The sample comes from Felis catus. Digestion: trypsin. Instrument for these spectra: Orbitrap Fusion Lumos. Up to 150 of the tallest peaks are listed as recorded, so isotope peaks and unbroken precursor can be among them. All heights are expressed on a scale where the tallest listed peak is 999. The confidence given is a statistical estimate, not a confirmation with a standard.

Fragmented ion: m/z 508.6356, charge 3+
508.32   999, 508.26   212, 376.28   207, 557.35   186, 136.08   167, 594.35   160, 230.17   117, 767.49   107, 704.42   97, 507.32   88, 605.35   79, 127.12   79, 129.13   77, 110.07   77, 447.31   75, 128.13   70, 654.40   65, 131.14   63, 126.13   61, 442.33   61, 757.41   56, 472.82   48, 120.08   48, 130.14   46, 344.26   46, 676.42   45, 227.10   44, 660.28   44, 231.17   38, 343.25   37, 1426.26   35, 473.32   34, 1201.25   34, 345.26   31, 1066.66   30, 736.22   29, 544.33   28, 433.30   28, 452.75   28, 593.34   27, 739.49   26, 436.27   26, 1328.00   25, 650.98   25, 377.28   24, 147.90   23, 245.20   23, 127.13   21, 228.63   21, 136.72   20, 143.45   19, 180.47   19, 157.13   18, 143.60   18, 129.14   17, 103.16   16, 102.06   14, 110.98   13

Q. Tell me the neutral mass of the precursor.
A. It comes to 1522.885 Da, via (m/z − 1.00728) × 3.

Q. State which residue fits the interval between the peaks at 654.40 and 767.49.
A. Between the peaks lies a gap of 113.09, matching leucine or isoleucine (L/I), for which the residue mass is 113.08.

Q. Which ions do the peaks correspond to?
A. 376.28 y1+ +K(tmt), 594.35 y3+ +SM, 757.41 y4+ +Y, 343.25 b1+ +(tmt)-L, 442.33 b2+ +V, 557.35 b3+ +D, 654.40 b4+ +P, 767.49 b5+ +L, 739.49 a5+, 136.08 imm Y, 230.17 whole tag, 126.13 reporter, 127.12 reporter, 127.13 reporter, 128.13 reporter, 129.13 reporter, 129.14 reporter, 130.14 reporter, 131.14 reporter, 231.17 whole tag M+1, 377.28 y1+ M+1

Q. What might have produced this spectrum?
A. (tmt)-LVDPLYSMK(tmt)
Probability correct: 0.99
Alternatives: none found